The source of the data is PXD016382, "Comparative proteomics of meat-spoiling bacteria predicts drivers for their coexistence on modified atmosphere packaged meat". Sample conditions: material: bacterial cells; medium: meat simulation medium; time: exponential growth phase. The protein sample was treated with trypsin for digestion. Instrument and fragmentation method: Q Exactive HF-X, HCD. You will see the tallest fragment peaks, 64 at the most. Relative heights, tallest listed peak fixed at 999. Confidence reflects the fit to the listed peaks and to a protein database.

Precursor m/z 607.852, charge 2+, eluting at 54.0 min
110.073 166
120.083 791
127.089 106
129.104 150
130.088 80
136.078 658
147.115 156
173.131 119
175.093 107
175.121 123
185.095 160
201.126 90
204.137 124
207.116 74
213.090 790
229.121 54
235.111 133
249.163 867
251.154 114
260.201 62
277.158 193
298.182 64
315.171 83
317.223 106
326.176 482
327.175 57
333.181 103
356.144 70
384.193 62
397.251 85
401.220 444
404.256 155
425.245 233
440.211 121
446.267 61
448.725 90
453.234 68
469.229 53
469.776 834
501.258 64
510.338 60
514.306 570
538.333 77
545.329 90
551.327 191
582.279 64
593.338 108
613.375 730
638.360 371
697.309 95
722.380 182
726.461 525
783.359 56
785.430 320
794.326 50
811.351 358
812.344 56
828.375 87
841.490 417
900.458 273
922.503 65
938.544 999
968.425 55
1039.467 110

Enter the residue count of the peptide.
The peptide has 10 residues.

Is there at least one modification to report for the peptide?
No, there is none to report.

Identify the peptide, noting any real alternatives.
{"YLPDIVLPER": "confident, 99%"}

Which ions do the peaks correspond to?
| m/z | ion |
|---|---|
| 175.121 | y1 |
| 401.220 | y3 |
| 514.306 | y4 |
| 613.375 | y5 |
| 726.461 | y6 |
| 841.490 | y7 |
| 938.544 | y8 |
| 469.776 | y8 2+ |
| 277.158 | b2 |
| 384.193 | y3-NH3 |
| 249.163 | a2 |
| 185.095 | int PD-CO |
| 201.126 | int DI-CO |
| 213.090 | int PD |
| 229.121 | int DI |
| 326.176 | int LPD |
| 425.245 | int PDIV |
| 538.333 | int PDIVL |
| 136.078 | Imm-Y |
Probably co-isolated: MSHISTGGGASLEFIEGK (3+, m/z 607.64): y1 147.115, y2 204.137, y3 333.181, b3 356.144, y4 446.267, b4 469.229, y5 593.338, y6 722.380, b9 828.375, y8 922.503